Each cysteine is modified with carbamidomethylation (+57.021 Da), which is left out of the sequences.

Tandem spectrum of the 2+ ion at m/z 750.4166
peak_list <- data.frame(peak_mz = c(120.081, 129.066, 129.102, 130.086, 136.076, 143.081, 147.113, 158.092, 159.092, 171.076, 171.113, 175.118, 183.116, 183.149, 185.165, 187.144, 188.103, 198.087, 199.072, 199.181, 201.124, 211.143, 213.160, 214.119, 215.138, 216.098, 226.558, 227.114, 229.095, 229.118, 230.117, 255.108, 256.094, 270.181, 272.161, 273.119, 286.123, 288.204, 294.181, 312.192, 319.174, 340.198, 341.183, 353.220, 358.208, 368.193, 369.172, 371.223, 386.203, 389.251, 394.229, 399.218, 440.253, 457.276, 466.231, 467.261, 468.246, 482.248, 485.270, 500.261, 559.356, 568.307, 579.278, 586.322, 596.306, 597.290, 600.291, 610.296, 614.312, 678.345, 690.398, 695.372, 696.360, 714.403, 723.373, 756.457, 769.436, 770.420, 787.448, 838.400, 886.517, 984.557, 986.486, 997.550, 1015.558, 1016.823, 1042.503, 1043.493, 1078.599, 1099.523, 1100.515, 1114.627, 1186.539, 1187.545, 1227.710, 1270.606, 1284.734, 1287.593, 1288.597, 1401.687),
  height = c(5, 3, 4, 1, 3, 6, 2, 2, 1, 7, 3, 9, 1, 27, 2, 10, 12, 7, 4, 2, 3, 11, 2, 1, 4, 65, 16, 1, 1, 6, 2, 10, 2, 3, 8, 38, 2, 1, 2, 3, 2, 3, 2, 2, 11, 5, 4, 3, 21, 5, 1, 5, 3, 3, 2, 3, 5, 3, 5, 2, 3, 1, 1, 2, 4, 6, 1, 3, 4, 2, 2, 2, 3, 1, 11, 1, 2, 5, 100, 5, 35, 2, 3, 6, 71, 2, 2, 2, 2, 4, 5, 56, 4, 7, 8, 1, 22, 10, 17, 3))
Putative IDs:
- NTGLVEVPMGITLR (prob. 99%)
PTMs: none; Monoisotopic mass: 1498.8177 Da; Precursor mass error: +0.6 ppm; Bonds covered: 11 of 13; From protein: NADH:ubiquinone oxidoreductase, NADH-binding (51 kD) subunit (Ferpe_1118, H9UCH6); Observed mass: 1498.819 Da
Assignments: 175.118 [y1+] | 288.204 [y2+] | 389.251 [y3+] | 559.356 [y5+] | 690.398 [y6+] | 787.448 [y7+] | 394.229 [y7++] | 886.517 [y8+] | 1015.558 [y9+] | 1114.627 [y10+] | 1227.710 [y11+] | 1284.734 [y12+] | 216.098 [b2+] | 273.119 [b3+] | 386.203 [b4+] | 485.270 [b5+] | 614.312 [b6+] | 158.092 [y1-NH3+] | 769.436 [y7-H2O+] | 770.420 [y7-NH3+] | 997.550 [y9-H2O+] | 198.087 [b2-H2O+] | 199.072 [b2-NH3+] | 255.108 [b3-H2O+] | 256.094 [b3-NH3+] | 368.193 [b4-H2O+] | 467.261 [b5-H2O+] | 468.246 [b5-NH3+] | 596.306 [b6-H2O+] | 597.290 [b6-NH3+] | 695.372 [b7-H2O+] | 696.360 [b7-NH3+] | 188.103 [a2+] | 358.208 [a4+] | 457.276 [a5+] | 586.322 [a6+] | 171.113 [int GL] | 185.165 [int LV-CO] | 187.144 [int IT-CO] | 201.124 [int VE-CO] | 213.160 [int LV] | 215.138 [int IT] | 229.118 [int VE] | 270.181 [int GLV] | 272.161 [int TGL] | 286.123 [int PMG]

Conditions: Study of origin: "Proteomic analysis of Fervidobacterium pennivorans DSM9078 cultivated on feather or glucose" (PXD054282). Species sampled: Fervidobacterium pennivorans DSM 9078. The protein sample was treated with trypsin for digestion. Mass spectrometer used: Orbitrap Exploris 480.